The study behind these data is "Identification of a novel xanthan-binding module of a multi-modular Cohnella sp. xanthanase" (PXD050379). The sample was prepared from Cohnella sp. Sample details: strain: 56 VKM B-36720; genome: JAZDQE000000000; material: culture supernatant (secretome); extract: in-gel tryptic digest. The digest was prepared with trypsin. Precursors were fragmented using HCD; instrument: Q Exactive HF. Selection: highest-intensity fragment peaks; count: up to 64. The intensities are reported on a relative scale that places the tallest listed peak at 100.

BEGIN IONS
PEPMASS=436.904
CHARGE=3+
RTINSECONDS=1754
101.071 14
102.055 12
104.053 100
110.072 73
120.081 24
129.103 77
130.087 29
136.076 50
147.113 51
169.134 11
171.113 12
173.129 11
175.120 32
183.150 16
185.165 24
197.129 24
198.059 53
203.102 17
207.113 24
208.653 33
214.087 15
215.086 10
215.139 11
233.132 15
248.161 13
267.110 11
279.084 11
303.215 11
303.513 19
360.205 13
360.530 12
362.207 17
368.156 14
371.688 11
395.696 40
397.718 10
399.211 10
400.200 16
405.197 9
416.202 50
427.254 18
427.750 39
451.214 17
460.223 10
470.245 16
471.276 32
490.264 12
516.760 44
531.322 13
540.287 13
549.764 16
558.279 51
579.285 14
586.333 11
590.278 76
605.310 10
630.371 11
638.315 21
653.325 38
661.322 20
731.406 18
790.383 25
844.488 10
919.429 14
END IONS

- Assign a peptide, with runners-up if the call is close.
  TEHPLAEDLKR [very strong]

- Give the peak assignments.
  110.072 = H immonium, 208.653 = y3²⁺, 471.276 = y8²⁺, 175.120 = y1, 731.406 = y6, 203.102 = a2, 368.156 = b3, 531.322 = y4, 360.205 = y9³⁺, 102.055 = E immonium, 303.215 = y2, 844.488 = y7